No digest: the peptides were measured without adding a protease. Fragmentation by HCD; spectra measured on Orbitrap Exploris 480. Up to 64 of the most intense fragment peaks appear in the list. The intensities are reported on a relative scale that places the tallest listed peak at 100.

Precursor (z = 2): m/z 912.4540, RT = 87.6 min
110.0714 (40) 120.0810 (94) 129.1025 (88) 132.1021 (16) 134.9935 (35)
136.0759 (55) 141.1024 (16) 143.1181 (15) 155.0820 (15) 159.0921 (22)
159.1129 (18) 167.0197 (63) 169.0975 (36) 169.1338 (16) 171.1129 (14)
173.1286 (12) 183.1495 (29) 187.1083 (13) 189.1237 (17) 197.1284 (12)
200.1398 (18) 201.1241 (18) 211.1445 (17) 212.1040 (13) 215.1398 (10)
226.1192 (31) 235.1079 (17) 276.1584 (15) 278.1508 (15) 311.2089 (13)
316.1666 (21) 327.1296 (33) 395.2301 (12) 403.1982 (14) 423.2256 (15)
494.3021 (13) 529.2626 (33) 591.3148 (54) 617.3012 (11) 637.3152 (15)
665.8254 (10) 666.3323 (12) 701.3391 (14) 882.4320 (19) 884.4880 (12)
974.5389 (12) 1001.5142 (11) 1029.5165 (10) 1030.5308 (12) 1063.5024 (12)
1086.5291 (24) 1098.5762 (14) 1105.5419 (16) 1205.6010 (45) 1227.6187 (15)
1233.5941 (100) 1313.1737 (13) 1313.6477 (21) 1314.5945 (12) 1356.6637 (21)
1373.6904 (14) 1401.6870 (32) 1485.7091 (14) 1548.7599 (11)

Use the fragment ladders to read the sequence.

With a charge of 2+, the precursor at m/z 912.4540 amounts to 1822.893 Da as a neutral molecule.

y ladder, starting at 19.018 for water plus a proton, read from the C-terminus:
y1 132.1021: +113.0843 = L/I
y2 189.1237: +57.0216 = G
y3 276.1584: +87.0347 = S
y4 423.2256: +147.0672 = F
y6 591.3148: +168.0892 = a gap consistent with A + P
y ion 1098.5762: +507.2614 = residues not identified by this step
y ion 1227.6187: +129.0425 = E
y ion 1356.6637: +129.0450 = E
y ion 1485.7091: +129.0454 = E
Last y ion to MH+: 338.19 = residues not identified by this step

b series, N-terminal end first, starting from the mass of a proton (1.007):
b ion 226.1192: +225.1119 = a gap consistent with P + Q
b ion 882.4320: +656.3128 = residues not identified by this step
b ion 1029.5165: +147.0845 = F
b ion 1086.5291: +57.0126 = G
b ion 1233.5941: +147.0650 = F
b ion 1401.6870: +168.0929 = a gap consistent with A + P
b ion 1548.7599: +147.0729 = F
From the last b ion to the whole peptide (MH+ - H2O): 257.13 = a gap consistent with A + W, or E + K, or R + T

b 226.1192 plus y 1485.7091 differs from the neutral mass plus two protons by 113.08 = L/I
b 882.4320 plus y 1098.5762 differs from the neutral mass plus two protons by 156.10 = R

From these steps alone: [225.1119]LEEERFGF[168.0929]FSGL. L stands for leucine or isoleucine, which have the same mass.

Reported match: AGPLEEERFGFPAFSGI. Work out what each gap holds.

The gap of 225.1119 is AGP, calculated 225.111.
The gap of 168.0929 is PA, calculated 168.090.
Its calculated mass is 1822.889 Da, and the precursor gives 1822.893.

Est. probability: 99%
Labelled peaks: 120.0810 is imm. F; 132.1021 is y1; 171.1129 is y2-18; 189.1237 is y2; 226.1192 is b3; 276.1584 is y3; 316.1666 is internal FPA; 403.1982 is internal PAFS; 423.2256 is y4; 591.3148 is y6; 617.3012 is b11^2+; 665.8254 is b12^2+; 666.3323 is b12^2+ isotope; 701.3391 is b13^2+; 882.4320 is b8; 1001.5142 is a9; 1029.5165 is b9; 1086.5291 is b10; 1098.5762 is y10; 1205.6010 is a11; 1227.6187 is y11; 1233.5941 is b11; 1356.6637 is y12; 1373.6904 is a13; 1401.6870 is b13; 1485.7091 is y13; 1548.7599 is b14